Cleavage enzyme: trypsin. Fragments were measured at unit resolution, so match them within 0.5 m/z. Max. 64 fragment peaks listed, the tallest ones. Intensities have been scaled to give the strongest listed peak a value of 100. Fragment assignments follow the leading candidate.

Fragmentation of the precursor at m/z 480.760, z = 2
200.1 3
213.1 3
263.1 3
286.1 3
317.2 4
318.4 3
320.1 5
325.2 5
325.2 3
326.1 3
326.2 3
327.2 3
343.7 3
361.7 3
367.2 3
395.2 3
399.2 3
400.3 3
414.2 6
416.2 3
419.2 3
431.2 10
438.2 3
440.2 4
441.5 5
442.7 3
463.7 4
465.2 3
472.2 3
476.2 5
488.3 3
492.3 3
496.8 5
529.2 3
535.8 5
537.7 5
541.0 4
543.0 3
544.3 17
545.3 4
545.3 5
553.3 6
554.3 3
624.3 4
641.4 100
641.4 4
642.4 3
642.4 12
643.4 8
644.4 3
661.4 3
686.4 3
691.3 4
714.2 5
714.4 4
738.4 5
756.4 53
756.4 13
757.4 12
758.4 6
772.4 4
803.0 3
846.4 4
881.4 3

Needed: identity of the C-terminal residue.
Residue: lysine (K).

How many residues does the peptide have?
The peptide is 9 residues long.

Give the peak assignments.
{"y(3)": 317.2, "b(3)": 320.1, "b(4)-H2O": 399.2, "y(4)-NH3": 414.2, "y(4)": 431.2, "y(5)": 544.3, "y(5) 13C": 545.3, "y(6)-NH3": 624.3, "y(6)": 641.4, "y(7)-H2O": 738.4, "y(7)": 756.4, "b(7)": 757.4, "b(7) 13C": 758.4}

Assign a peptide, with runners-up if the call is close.
GFDPLNLGK
Match confidence: secure, 99%
Runners-up: none